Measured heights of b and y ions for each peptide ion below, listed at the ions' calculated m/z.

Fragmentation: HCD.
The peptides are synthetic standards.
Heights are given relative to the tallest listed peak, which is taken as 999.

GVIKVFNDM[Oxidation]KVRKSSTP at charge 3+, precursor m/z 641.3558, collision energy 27
116.071 787 y1
157.097 129 b2
217.118 72 y2
270.181 134 b3
497.345 136 b5
525.292 342 y9^2+
713.361 434 y12^2+
762.896 648 y13^2+
826.943 477 y14^2+
853.475 106 b15^2+
873.483 169 b8
883.485 192 y15^2+
903.998 999 b16^2+

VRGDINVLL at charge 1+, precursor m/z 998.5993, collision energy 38
245.186 55 y2
256.177 177 b2
428.225 999 b4
541.309 77 b5
655.352 222 b6
754.421 132 b7

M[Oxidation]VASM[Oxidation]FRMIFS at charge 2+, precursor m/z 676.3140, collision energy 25
106.050 45 y1
247.111 732 b2
253.118 798 y2
318.148 531 b3
366.202 38 y3
405.180 62 b4
428.196 168 b7^2+
493.716 892 b8^2+
550.258 815 b9^2+
552.216 24 b5
623.793 385 b10^2+
653.344 101 y5
800.412 135 y6
855.385 74 b7
947.448 124 y7
986.426 271 b8
1034.480 539 y8
1099.510 682 b9
1105.517 999 y9
1204.585 52 y10
1246.578 21 b10

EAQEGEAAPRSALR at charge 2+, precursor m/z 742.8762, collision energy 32
175.119 752 y1
201.087 50 b2
288.203 46 y2
329.146 205 b3
359.240 52 y3
385.735 57 y7^2+
421.254 535 y8^2+
446.272 164 y4
458.188 102 b4
514.286 999 y10^2+
515.210 46 b5
578.807 105 y11^2+
642.836 188 y12^2+
644.252 46 b6
678.355 787 y13^2+
699.426 104 y6
715.289 51 b7
770.463 50 y7
786.326 65 b8
841.500 82 y8
1027.564 66 y10
1039.480 59 b10
1156.607 45 y11
1197.549 35 b12
1310.634 332 b13